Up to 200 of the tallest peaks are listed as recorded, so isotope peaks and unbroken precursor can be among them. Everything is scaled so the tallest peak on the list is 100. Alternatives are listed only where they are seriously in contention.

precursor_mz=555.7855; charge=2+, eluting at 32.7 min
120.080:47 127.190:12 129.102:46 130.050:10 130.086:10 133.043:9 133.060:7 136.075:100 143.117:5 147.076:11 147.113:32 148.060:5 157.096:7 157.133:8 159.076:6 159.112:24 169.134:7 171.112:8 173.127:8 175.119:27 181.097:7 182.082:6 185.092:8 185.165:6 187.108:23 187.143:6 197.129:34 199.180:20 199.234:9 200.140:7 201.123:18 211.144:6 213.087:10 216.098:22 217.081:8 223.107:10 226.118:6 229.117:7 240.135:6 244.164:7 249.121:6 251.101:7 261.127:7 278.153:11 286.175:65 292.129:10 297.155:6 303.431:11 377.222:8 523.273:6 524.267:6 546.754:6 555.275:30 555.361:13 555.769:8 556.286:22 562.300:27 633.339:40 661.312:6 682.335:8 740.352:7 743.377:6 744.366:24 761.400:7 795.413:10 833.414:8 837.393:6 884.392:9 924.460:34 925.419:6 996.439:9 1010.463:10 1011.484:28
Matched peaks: y1+ +K = 147.113; y2+ +M = 278.153; y3+ +V = 377.222; y5+ +GQ = 562.300; y6+ +A = 633.339; y7+ +Q = 761.400; y8+ +Y = 924.460; y9+ +S = 1011.484; b2+ +VS = 187.108; b8+ = 833.414; y1-H2O+ = 129.102; y1-NH3+ = 130.086; y2-NH3+ = 261.127; y7-NH3+ = 744.366; a2+ = 159.112; immonium Y = 136.075
Candidates, best first:
- VSYQAGQVMK (very high)
Mods: none
Formula: C48H79N13O15S
Calculated mass: 1109.5539 Da
Bonds covered: 8 of 9
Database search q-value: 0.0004
Measured neutral mass: 1109.556 Da

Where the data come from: Protein digestion was performed with trypsin. The method of fragmentation was HCD.